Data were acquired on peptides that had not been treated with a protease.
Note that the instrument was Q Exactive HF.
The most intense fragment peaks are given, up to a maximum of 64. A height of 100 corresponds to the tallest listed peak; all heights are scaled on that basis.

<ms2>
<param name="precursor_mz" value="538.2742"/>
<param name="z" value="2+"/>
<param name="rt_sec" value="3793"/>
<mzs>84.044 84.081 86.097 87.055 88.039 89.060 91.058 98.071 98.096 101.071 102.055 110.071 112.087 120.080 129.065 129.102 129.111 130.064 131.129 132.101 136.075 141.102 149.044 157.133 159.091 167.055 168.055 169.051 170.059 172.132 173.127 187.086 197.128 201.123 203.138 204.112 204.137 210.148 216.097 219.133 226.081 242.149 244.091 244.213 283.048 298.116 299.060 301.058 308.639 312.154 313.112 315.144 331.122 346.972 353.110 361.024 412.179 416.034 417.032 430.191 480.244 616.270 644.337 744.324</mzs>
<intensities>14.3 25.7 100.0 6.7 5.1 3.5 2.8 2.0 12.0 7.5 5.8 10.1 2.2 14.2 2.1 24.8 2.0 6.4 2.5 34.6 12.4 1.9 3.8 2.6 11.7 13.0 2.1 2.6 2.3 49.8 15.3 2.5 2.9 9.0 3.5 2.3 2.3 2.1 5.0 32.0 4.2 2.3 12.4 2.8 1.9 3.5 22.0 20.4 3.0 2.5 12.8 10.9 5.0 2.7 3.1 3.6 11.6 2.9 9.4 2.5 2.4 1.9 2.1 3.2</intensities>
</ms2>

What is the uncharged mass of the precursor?
1074.534 Da, obtained as 2 × (m/z − 1.00728).

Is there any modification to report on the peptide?
No, none to report.

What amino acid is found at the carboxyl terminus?
The residue is leucine or isoleucine (L/I).

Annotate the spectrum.
y1 +L	132.101
y2 +S	219.133
b2 +NE	244.091
b3 +S	331.122
b4 +V	430.191
b5 +W	616.270
b6 +Q	744.324
y2-H2O	201.123
b2-H2O	226.081
b3-H2O	313.112
b4-H2O	412.179
a1	87.055
a2	216.097
internal QI	242.149
internal WQ	315.144
Imm-E-H2O	84.044
Imm-L/I	86.097
Imm-Q	101.071
Imm-E	102.055
Imm-W	159.091

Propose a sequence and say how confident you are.
NESVWQISL - very strong, 99%